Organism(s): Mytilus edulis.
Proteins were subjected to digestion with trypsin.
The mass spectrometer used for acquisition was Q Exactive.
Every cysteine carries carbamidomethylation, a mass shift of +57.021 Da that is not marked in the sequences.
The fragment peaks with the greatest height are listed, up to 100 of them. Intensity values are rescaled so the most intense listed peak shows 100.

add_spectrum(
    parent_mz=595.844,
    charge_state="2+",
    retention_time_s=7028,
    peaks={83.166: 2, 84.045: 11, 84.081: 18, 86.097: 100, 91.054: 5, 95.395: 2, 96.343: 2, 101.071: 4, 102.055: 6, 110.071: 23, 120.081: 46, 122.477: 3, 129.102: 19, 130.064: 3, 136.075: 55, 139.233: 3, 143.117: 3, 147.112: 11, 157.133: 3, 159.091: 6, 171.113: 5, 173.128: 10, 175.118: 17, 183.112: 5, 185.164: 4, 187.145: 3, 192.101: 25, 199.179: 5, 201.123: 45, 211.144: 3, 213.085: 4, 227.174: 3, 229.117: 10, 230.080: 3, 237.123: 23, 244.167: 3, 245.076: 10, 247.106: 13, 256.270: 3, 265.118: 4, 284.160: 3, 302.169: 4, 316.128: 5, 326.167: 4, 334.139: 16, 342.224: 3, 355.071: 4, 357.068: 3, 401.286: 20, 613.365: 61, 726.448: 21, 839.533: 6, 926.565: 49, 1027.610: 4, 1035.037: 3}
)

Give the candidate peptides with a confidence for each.
YTSLLPDLLR
Certainty: 99%

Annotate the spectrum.
175.12 (y1 +R), 401.29 (y3 +LL), 613.37 (y5 +PD), 726.45 (y6 +L), 839.53 (y7 +L), 926.57 (y8 +S), 1027.61 (y9 +T), 265.12 (b2 +YT), 247.11 (b2-18), 334.14 (b3-18), 237.12 (a2), 173.13 (internal-SL-28), 183.11 (internal-SL-18), 199.18 (internal-LL-28), 201.12 (internal-SL), 211.14 (internal-LP), 213.09 (internal-PD), 227.17 (internal-LL), 229.12 (internal-DL), 284.16 (internal-TSL-18), 302.17 (internal-TSL), 86.10 (imm L/I), 136.08 (imm Y)

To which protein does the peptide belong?
Uncharacterized protein (MEDL_52845, A0A8S3UAI5), residues 779 to 788.

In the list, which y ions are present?
y1, y3, y5, y6, y7, y8 and y9.

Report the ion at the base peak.
The ion imm L/I gives the peak at m/z 86.097; it corresponds to the immonium ion of leucine or isoleucine.

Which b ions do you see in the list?
b2.